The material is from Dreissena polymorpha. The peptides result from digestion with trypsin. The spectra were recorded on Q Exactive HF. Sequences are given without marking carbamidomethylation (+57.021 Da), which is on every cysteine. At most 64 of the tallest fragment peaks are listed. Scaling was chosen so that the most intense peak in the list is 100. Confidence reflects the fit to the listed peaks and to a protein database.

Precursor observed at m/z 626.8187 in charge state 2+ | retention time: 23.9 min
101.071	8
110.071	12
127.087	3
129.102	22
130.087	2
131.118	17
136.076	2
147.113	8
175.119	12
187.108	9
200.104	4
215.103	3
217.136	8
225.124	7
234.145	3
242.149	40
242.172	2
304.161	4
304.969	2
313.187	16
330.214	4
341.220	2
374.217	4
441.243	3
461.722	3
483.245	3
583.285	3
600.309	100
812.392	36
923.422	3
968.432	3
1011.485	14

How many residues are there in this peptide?
11 residues in total.

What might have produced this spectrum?
IQAQPDPEQAR, almost certain

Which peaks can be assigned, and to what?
[(101.071, "Imm-Q"), (175.119, "y1"), (200.104, "int(QA)"), (225.124, "b2-NH3"), (242.149, "b2"), (313.187, "b3"), (374.217, "y3"), (441.243, "b4"), (461.722, "y8-H2O^2+"), (583.285, "y5-NH3"), (600.309, "y5"), (812.392, "y7"), (923.422, "y8-NH3"), (1011.485, "y9")]

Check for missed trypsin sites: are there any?
No.

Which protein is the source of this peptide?
Dehydrogenase/reductase SDR family member 6 (DPMN_040929, A0A9D4CWX6), residues 188 to 198.

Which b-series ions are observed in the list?
b2, b3 and b4.

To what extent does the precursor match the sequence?
The expected m/z is 626.8177, making the error +1.7 ppm.